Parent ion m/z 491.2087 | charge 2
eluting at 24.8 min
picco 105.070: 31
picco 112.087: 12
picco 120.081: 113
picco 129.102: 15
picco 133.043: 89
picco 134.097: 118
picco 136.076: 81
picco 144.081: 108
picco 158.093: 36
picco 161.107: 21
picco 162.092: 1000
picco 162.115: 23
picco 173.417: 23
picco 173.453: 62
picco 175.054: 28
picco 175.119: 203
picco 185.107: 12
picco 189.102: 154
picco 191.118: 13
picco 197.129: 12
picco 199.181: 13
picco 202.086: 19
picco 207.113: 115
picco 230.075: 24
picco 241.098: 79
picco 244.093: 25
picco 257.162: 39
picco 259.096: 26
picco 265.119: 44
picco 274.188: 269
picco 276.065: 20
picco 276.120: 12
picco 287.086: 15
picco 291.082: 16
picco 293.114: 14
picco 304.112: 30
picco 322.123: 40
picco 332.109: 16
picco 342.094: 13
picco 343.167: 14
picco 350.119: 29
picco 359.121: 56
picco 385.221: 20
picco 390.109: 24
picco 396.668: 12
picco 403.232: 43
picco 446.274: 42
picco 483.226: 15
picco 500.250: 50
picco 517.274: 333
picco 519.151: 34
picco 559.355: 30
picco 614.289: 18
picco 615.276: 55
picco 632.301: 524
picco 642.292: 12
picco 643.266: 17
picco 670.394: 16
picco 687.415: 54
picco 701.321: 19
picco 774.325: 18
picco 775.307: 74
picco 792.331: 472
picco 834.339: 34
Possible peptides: {"[+42.0106]-FC[+57.0215]DNEVR": "85%"}
Modified residues: acetylation on the N-terminus and carbamidomethylation on C2
Precursor error: +0.7 ppm
Bond coverage: 6 of 6
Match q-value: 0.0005
From protein: Acyl-CoA dehydrogenase, C-terminal domain protein (acdA, D5REL3)
Location: 19-25
Organism: Fusobacterium nucleatum
Precursor neutral mass: 980.403 Da
Order not shown by the fragments: none
Peak identities: Imm-R-NH3 at 112.087, Imm-F at 120.081, Imm-C(cam) at 133.043, y1-NH3 at 158.093, a1 at 162.092, y1 at 175.119, int(DN) at 230.075, int(NE) at 244.093, y2-NH3 at 257.162, y2 at 274.188, int(C[+57.0215]D) at 276.065, a2 at 322.123, b2-H2O at 332.109, b2 at 350.119, int(DNE) at 359.121, y3-H2O at 385.221, int(C[+57.0215]DN) at 390.109, y6²⁺ at 396.668, y3 at 403.232, y4-NH3 at 500.250, y4 at 517.274, int(C[+57.0215]DNE) at 519.151, y5-H2O at 614.289, y5-NH3 at 615.276, y5 at 632.301, y6-H2O at 774.325, y6-NH3 at 775.307, y6 at 792.331

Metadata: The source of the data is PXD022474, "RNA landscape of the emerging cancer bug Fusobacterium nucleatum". Source organism: Fusobacterium nucleatum subsp. nucleatum ATCC 23726. The sample: strain: ATCC 23726. Proteins were digested with trypsin. The peptide ions were fragmented by HCD; the mass spectrometer was Orbitrap Fusion.